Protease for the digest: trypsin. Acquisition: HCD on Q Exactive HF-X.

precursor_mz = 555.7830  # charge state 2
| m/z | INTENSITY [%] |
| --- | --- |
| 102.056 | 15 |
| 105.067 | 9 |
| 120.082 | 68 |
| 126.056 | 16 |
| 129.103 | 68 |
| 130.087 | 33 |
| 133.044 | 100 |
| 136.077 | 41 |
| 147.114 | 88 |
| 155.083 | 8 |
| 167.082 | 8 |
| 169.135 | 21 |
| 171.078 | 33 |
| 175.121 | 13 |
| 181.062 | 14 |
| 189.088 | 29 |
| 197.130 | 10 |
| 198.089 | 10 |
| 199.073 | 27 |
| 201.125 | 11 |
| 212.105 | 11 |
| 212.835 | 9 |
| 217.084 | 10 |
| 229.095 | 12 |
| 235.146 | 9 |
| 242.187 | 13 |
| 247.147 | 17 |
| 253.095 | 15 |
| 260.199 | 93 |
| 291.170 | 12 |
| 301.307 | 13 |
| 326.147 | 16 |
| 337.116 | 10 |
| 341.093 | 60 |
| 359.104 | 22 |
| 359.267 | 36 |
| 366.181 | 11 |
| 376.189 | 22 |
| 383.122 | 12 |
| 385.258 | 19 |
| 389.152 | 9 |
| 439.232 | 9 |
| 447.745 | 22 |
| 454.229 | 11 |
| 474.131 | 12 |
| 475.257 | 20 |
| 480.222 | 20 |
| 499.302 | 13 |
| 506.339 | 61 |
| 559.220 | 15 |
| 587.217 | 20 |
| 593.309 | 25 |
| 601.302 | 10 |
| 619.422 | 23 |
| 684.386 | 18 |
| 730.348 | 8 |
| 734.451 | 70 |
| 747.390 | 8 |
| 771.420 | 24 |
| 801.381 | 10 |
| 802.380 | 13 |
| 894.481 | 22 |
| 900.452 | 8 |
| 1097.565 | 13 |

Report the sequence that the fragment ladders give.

Precursor (2+) at m/z 555.7830: neutral mass 1109.551 Da.

The y series goes from the C-terminus, and its starting value is water plus a proton (19.018):
y1 147.114: +128.096 = K
y2 260.199: +113.085 = L/I
y3 359.267: +99.068 = V
y4 506.339: +147.072 = F
y5 619.422: +113.083 = L/I
y6 734.451: +115.029 = perhaps D
y7 894.481: +160.030 = C(+57.02)
How far from the last y ion to MH+? 216.08 = possibly D + T, or E + S (order not shown)

Result: {216.08}C[+57.0215]{115.029}LFVLK, incomplete where a mass is shown. Read L as L or I.

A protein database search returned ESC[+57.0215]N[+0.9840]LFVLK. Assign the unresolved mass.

ES weighs 216.075, for the gap of 216.08.
N[+0.9840] weighs 115.027, for the gap of 115.029.
Total: 1109.543 Da calculated, 1109.551 Da from the precursor.

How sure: secure
Explained peaks:
102.06 a1+
120.08 imm(F)
129.10 y1-H2O+
130.09 y1-NH3+
133.04 imm(C(cam))
147.11 y1+
189.09 a2+
199.07 b2-H2O+
217.08 b2+
242.19 y2-H2O+
247.15 int. FV
260.20 y2+
359.10 b3-H2O+
359.27 y3+
376.19 int. N[+0.9840]LF
389.15 int. C[+57.0215]N[+0.9840]L
439.23 y7-NH3++
447.75 y7++
474.13 b4-H2O+
475.26 int. N[+0.9840]LFV
506.34 y4+
587.22 b5-H2O+
619.42 y5+
734.45 y6+
894.48 y7+